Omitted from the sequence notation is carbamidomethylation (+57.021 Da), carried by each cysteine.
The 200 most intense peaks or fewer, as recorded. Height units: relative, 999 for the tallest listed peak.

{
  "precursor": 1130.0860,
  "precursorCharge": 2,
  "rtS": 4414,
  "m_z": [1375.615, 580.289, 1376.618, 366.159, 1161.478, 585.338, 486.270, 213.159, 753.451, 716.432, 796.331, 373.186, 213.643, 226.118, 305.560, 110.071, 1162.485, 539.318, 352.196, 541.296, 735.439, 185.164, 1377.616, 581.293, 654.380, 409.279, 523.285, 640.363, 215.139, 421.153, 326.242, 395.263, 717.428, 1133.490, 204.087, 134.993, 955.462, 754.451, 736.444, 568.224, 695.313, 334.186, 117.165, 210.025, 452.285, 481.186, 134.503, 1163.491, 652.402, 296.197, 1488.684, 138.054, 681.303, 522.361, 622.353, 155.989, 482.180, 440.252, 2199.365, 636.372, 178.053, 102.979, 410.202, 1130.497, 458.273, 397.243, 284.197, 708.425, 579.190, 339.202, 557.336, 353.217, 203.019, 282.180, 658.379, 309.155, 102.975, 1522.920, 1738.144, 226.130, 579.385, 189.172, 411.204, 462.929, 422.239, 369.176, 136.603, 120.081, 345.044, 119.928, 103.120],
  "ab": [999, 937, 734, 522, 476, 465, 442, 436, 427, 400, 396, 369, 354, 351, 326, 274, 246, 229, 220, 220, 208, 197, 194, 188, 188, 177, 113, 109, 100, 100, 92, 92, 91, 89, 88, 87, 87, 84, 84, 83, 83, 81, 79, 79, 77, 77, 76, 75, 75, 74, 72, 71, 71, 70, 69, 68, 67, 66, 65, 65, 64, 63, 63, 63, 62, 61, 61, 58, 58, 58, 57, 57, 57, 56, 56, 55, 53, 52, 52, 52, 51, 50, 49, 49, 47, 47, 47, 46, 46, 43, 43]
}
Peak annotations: y2 +PV (215.139); y3 +H (352.196); y5 +PM (580.289); y6 +D (695.313); y8 +FI (955.462); y11 +PCY (1375.615); y12 +I (1488.684); b2 +VL (213.159); b3 +L (326.242); b6 +GSS (557.336); y3-H2O (334.186); b5-H2O (452.285); b6-H2O (539.318); b7-H2O (652.402); b8-H2O (753.451); a2 (185.164); internal-LLG (284.197); internal-PMH (366.159); internal-PCY (421.153); internal-DPMH (481.186); internal-PCYF (568.224); internal-PCYFI (681.303); internal-PCYFID (796.331); Imm-H (110.071); Imm-F (120.081); y5 iso1 (581.293); b8-H2O iso1 (754.451); y11 iso1 (1376.618); y11 iso2 (1377.616)
Candidate sequences: {"VLLGSSLTIPCYFIDPMHPV": "near certain"}
Mods: only the fixed ones
Intensity explained: 49%
Cleavages seen: 10 of 19
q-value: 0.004
Taxon: Mus musculus
Observed mass: 2258.157 Da
Cleavage: one end was not made by the enzyme
Stretches of unproven order: V1-L2, G4-S6, L7-T8, P10-Y12, F13-I14, P16-M17, P19-V20

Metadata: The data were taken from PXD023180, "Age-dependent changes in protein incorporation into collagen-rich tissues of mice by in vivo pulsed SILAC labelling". The sample analysed here came from Mus musculus. Recorded for this sample: treatment: pulsed SILAC heavy lysine diet. The proteins were cleaved with trypsin. Ions fragmented via HCD.